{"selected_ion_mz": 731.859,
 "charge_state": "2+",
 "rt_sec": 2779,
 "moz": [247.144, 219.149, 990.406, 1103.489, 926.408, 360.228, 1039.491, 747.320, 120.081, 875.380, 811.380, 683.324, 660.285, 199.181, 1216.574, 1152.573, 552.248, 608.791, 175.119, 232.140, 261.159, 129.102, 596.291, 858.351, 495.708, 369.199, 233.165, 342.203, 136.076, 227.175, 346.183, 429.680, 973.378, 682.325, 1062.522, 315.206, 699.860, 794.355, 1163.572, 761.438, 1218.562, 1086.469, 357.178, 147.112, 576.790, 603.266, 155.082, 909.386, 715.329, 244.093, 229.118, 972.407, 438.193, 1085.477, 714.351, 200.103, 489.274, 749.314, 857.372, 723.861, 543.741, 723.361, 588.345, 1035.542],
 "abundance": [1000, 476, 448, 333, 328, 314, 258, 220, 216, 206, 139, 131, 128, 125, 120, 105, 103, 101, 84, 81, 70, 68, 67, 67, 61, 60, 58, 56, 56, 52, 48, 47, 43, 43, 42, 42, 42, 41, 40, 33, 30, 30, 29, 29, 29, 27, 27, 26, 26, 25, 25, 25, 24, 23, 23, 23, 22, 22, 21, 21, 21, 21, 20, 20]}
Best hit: VFIIDQSGSM[Oxidation]HGR
How sure: 99%
Molecular formula: C62H99N19O20S; Matched intensity: 90%; Backbone bonds with an ion: 11 of 12; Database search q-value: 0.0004; Measured neutral mass: 1461.703 Da; Termini: one end was not made by the enzyme
Marked peaks:
  175.12 y1
  232.14 y2
  369.20 y3
  603.27 y5
  660.29 y6
  747.32 y7
  875.38 y8
  438.19 y8^2
  990.41 y9
  495.71 y9^2
  1103.49 y10
  552.25 y10^2
  1216.57 y11
  608.79 y11^2
  682.33 y12^2
  247.14 b2
  360.23 b3
  588.35 b5
  596.29 y6-CH4SO
  683.32 y7-CH4SO
  811.38 y8-CH4SO
  857.37 y8-H2O
  858.35 y8-NH3
  429.68 y8-NH3^2
  926.41 y9-CH4SO
  973.38 y9-NH3
  1039.49 y10-CH4SO
  1085.48 y10-H2O
  1086.47 y10-NH3
  543.74 y10-NH3^2
  1152.57 y11-CH4SO
  576.79 y11-CH4SO^2
  219.15 a2
  699.86 precursor-CH4SO^2
  199.18 internal II-CO
  227.18 internal II
  229.12 internal ID
  233.17 internal FI-CO
  244.09 internal DQ
  261.16 internal FI
  342.20 internal IID
  357.18 internal IDQ
  489.27 internal FIID
  120.08 immonium F

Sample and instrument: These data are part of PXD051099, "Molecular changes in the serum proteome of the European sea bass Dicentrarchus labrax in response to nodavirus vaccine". Taxon: Dicentrarchus labrax. The sample was digested using trypsin. Instrument for these spectra: Orbitrap Exploris 480.